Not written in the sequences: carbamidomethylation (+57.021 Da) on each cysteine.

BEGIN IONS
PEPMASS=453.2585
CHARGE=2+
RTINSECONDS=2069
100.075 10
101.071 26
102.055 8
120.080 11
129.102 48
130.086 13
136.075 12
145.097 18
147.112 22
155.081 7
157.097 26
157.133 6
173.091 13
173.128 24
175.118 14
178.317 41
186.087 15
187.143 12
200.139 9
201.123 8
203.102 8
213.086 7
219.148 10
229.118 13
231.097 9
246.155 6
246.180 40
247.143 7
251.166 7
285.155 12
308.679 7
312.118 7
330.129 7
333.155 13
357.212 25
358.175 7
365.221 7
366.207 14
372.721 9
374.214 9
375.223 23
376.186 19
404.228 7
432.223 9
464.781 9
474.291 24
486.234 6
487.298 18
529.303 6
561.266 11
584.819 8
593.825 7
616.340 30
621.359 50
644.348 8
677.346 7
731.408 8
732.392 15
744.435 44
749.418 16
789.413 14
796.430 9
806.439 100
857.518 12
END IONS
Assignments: 147.112: y1, 246.180: y2, 375.223: y3, 474.291: y4, 621.359: y5, 749.418: y6, 806.439: y7, 157.097: b2, 285.155: b3, 432.223: b4, 130.086: y1-NH3, 357.212: y3-H2O, 731.408: y6-H2O, 732.392: y6-NH3, 366.207: y6-H2O²⁺, 789.413: y7-NH3, 129.102: a2, 404.228: a4, 186.087: GQ internal, 201.123: VE-CO internal, 219.148: FV-CO internal, 229.118: VE internal, 247.143: FV internal, 333.155: GQF internal, 358.175: FVE-H2O internal, 376.186: FVE internal, 101.071: Q immonium, 102.055: E immonium, 120.080: F immonium
Call: VGQFVEVK
How sure: 0.99
Chemical formula: C42H68N10O12 | Error: +0.7 ppm | Cleavages seen: 7 of 7 | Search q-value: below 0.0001 | Precursor neutral mass: 904.502 Da
Apparently also in the isolation window: ATEEAIKELQAR [z=3] - 173.091: b2, 175.118: y1, 246.155: y2, 374.214: y3, 487.298: y4, 616.340: y5, 744.435: y6, 857.518: y7

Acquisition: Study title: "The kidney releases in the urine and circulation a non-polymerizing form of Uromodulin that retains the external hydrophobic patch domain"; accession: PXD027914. The proteins underwent trypsin digestion. Precursor fragmentation: HCD.